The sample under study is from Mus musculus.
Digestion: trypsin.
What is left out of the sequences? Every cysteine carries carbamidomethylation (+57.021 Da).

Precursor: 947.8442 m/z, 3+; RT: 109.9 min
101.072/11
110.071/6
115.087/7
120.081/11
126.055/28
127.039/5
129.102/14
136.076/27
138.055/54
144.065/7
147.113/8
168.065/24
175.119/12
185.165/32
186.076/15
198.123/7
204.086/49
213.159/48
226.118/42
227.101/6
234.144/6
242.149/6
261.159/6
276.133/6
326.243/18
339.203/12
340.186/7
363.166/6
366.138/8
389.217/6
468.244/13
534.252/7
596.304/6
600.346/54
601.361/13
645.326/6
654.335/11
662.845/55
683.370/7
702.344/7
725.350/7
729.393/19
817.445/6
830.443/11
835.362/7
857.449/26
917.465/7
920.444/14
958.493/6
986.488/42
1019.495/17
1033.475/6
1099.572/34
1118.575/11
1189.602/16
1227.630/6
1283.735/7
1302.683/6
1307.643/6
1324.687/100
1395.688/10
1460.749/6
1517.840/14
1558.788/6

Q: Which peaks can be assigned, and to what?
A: 101.072 Q immonium; 120.081 F immonium; 136.076 Y immonium; 175.119 y1; 185.165 a2; 198.123 internal PQ-CO; 213.159 b2; 226.118 internal PQ; 227.101 internal PE; 242.149 internal IQ; 261.159 internal IF; 276.133 internal FQ; 326.243 b3; 339.203 internal PQL; 340.186 internal PEI; 363.166 internal FQS; 389.217 internal IFQ; 468.244 internal PEIQ; 534.252 internal EIQY; 596.304 internal PQLEQ; 600.346 y5; 654.335 y11-NH3^2; 662.845 y11^2; 702.344 internal PEIQYA; 725.350 internal PQLEQE; 729.393 y6; 857.449 y7; 986.488 y8; 1099.572 y9; 1227.630 y10; 1283.735 b11; 1324.687 y11; 1517.840 b13; 1558.788 y13

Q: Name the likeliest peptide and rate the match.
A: IVIFQSKPEIQYAPQLEQEPTNLR
Probability correct: 0.99

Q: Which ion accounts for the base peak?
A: The peak at m/z 1324.687 comes from y11, that is, the last 11 residues (PQLEQEPTNLR), charge 1+.

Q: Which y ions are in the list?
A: y1, y5, y6, y7, y8, y9, y10, y11 and y13.

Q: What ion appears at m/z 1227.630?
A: What appears at m/z 1227.630 is y10, namely the last 10 residues (QLEQEPTNLR), charge 1+.

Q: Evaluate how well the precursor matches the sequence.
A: The calculated m/z comes out at 947.8430, for an error of +1.2 ppm.